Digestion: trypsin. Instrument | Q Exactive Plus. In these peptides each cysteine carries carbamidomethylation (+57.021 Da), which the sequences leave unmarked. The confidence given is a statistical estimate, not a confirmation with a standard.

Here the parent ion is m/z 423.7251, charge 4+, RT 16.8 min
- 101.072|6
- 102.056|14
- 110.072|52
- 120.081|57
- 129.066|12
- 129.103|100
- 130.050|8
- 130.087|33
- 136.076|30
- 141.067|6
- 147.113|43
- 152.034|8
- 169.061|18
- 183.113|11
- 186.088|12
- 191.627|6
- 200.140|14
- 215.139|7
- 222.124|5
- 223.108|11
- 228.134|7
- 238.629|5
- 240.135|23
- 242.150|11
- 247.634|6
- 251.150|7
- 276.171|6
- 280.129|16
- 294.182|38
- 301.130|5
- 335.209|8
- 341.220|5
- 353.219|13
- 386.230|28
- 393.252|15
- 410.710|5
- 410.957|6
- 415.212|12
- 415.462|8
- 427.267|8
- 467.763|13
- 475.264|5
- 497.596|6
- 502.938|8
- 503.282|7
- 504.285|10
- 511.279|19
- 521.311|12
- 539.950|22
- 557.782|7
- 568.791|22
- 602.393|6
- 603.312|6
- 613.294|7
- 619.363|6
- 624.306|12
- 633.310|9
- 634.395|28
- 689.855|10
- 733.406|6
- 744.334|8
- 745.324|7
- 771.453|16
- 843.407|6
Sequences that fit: {"GQKLEDSYHLQVFK": 0.99}
Chemical formula: C77H118N20O23; Intensity explained: 71%; Bonds covered: 12 of 13; Order taken from the database: G1-Q2
Peak annotations:
m/z 101.072: immonium Q
m/z 102.056: immonium E
m/z 110.072: immonium H
m/z 120.081: immonium F
m/z 129.103: y1-18
m/z 130.087: y1-17
m/z 136.076: immonium Y
m/z 147.113: y1
m/z 169.061: b2-17
m/z 186.088: b2
m/z 200.140: internal QV-28
m/z 228.134: internal QV
m/z 242.150: internal LQ
m/z 251.150: internal HL
m/z 276.171: y2-18
m/z 294.182: y2
m/z 301.130: internal YH
m/z 341.220: internal LQV
m/z 386.230: y6^2
m/z 393.252: y3
m/z 427.267: b4
m/z 467.763: y7^2
m/z 502.938: y12^3
m/z 504.285: y4-17
m/z 511.279: y8^2
m/z 521.311: y4
m/z 568.791: y9^2
m/z 624.306: y10-18^2
m/z 633.310: y10^2
m/z 634.395: y5
m/z 689.855: y11^2
m/z 771.453: y6